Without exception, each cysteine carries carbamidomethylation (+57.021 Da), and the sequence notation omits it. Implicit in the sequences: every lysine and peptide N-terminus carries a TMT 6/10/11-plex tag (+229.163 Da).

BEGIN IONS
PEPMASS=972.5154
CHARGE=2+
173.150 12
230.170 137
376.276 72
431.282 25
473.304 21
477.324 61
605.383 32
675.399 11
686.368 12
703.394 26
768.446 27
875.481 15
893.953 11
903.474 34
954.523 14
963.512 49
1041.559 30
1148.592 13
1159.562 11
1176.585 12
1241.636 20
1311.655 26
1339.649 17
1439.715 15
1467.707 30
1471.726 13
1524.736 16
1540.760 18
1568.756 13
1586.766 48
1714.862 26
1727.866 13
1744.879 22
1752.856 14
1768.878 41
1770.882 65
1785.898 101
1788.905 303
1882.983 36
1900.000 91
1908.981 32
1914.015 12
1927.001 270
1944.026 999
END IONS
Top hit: SRTEAESWYQTK 99%
PTMs: only the fixed ones
Cleavages seen: 8 of 11
Protein: Keratin, type II cytoskeletal 5 (KRT5, P13647)
Residues: 353-364
Precursor neutral mass: 1943.016 Da
Order not shown by the fragments: S1-R2, T3-E4, A5-E6
Fragment assignments: 230.170: intact tag, 376.276: y1, 473.304: b2, 477.324: y2, 605.383: y3, 675.399: a4, 686.368: b4-NH3, 703.394: b4, 768.446: y4, 875.481: a6, 903.474: b6, 954.523: y5, 963.512: parent-H2O^2+, 1041.559: y6, 1148.592: a8, 1159.562: b8-NH3, 1176.585: b8, 1241.636: y8, 1311.655: a9, 1339.649: b9, 1439.715: a10, 1467.707: b10, 1471.726: y10, 1540.760: a11, 1568.756: b11, 1944.026: parent

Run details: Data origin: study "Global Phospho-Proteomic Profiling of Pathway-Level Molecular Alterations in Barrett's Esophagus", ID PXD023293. The sample originates from Homo sapiens. The sample: material: esophageal biopsy; multiplexed: Barrett's esophagus, paired adjacent normal and non-Barrett's control biopsies. Proteolytic enzyme: trypsin. Measured on Q Exactive HF-X. Processing: isotope clusters collapsed and converted to charge 1; other peaks left as measured.